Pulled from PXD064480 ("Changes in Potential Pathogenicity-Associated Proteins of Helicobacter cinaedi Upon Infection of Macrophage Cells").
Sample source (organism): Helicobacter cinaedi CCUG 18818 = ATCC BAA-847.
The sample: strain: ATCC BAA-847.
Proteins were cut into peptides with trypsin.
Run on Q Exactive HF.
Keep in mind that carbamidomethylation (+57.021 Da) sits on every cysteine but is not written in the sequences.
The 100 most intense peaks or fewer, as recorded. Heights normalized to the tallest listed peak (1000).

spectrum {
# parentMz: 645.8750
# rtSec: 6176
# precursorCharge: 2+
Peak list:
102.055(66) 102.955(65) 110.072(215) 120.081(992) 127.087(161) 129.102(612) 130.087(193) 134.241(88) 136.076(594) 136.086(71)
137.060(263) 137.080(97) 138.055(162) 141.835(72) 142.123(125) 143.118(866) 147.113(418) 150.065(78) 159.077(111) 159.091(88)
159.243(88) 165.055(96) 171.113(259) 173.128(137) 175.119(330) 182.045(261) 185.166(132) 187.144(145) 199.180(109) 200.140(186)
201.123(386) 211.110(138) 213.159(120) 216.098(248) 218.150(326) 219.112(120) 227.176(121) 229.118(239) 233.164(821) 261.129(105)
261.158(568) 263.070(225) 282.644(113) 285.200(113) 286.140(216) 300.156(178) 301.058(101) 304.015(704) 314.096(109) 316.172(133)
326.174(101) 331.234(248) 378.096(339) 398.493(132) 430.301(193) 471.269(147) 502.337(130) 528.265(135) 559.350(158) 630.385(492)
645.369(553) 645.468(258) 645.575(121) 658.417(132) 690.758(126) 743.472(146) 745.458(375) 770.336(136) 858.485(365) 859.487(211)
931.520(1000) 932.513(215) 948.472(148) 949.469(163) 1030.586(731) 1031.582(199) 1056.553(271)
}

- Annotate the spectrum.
  - 175.119: y1 +R
- 502.337: y4 +LLT
- 658.417: y6 +GV
- 745.458: y7 +S
- 931.520: y9 +GE
- 1030.586: y10 +V
- 261.158: b2 +FL
- 233.164: a2
- 286.140: internal-VGE
- 102.055: Imm-E
- 120.081: Imm-F
- 1031.582: y10 M+1

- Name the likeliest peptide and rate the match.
  FLVGESGVLLTR
Match probability: 99%

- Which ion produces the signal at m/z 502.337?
  The peak at m/z 502.337 is assigned to y4, which represents the last 4 residues (LLTR), charge 1+.

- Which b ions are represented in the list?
  b2.